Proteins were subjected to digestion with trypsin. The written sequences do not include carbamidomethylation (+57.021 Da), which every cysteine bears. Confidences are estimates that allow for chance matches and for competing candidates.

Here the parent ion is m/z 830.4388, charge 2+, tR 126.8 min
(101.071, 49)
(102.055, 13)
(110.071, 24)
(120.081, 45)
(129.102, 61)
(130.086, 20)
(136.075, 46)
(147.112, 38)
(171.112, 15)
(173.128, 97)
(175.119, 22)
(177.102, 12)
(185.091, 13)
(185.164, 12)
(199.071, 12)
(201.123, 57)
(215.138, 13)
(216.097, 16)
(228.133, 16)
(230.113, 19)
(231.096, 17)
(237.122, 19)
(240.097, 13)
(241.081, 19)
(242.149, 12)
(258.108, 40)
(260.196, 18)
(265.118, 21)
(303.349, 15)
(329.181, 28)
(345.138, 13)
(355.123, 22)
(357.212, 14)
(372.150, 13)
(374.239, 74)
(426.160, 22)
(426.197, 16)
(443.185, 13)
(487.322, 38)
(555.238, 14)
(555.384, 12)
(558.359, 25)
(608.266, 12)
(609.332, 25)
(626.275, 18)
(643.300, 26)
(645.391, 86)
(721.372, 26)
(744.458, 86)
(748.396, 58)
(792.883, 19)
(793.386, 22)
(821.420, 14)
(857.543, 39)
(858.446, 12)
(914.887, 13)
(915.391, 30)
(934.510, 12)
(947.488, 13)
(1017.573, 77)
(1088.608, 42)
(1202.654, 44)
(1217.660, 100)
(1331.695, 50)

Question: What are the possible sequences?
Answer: SLQENACIVSAINLK
Reliability: 99%

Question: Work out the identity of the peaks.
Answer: [(101.071, "immonium Q"), (102.055, "immonium E"), (129.102, "y1-H2O"), (130.086, "y1-NH3"), (147.112, "y1"), (173.128, "a2"), (201.123, "b2"), (228.133, "IN internal"), (230.113, "QE-CO internal"), (240.097, "QE-H2O internal"), (242.149, "LQ internal"), (258.108, "QE internal"), (260.196, "y2"), (329.181, "b3"), (357.212, "y3-NH3"), (372.150, "QEN internal"), (374.239, "y3"), (443.185, "QENA internal"), (487.322, "y4"), (555.238, "b5-NH3"), (558.359, "y5"), (626.275, "b6-NH3"), (643.300, "b6"), (645.391, "y6"), (721.372, "y13-H2O^2+"), (744.458, "y7"), (857.543, "y8"), (1017.573, "y9"), (1088.608, "y10"), (1202.654, "y11"), (1331.695, "y12")]

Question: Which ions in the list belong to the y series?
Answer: y1, y2, y3, y4, y5, y6, y7, y8, y9, y10, y11 and y12.